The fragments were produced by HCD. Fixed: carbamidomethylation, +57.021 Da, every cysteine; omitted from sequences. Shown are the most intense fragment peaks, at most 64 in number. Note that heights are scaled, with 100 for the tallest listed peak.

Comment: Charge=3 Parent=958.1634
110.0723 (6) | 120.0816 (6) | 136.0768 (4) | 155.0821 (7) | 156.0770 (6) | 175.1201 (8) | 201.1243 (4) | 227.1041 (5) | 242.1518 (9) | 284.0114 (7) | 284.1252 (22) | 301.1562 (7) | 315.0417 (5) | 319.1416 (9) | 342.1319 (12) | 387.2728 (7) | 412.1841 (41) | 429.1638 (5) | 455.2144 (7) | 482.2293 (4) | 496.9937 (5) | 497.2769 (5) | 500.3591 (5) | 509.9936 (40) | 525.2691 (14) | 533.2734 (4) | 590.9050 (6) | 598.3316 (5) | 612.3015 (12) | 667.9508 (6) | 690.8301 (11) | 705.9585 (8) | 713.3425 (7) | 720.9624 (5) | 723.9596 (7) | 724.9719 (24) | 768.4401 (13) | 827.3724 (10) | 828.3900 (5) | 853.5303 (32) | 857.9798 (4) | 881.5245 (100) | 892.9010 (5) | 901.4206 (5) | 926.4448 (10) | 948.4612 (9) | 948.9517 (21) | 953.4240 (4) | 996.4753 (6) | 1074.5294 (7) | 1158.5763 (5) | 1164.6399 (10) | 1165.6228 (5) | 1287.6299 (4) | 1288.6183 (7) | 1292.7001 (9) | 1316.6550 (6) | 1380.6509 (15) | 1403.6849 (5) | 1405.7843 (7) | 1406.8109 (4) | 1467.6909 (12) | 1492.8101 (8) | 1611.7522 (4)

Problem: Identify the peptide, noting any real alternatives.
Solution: RLQAELGIPGEQISPEDIVFM(+15.99)TIYH
Estimated confidence: confident, 99%
Other contenders: none found

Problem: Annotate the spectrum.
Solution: b8 at 881.5245, int PGEQ at 412.1841, a8 at 853.5303, int PGE at 284.1252, y11 at 1380.6509, int PGEQI at 525.2691, b7 at 768.4401, int PED at 342.1319, y12 at 1467.6909, int PGEQIS at 612.3015, y11++ at 690.8301, b11 at 1164.6399, y6 at 827.3724, y7 at 926.4448, y2 at 319.1416, b12 at 1292.7001, b14 at 1492.8101, int PEDI at 455.2144, b13 at 1405.7843, y17++ at 996.4753, imm H at 110.0723, imm F at 120.0816, y1 at 156.0770, y11-CH4SO at 1316.6550, int SPED at 429.1638, b5 at 598.3316, y12-CH4SO at 1403.6849, imm Y at 136.0768, y4 at 533.2734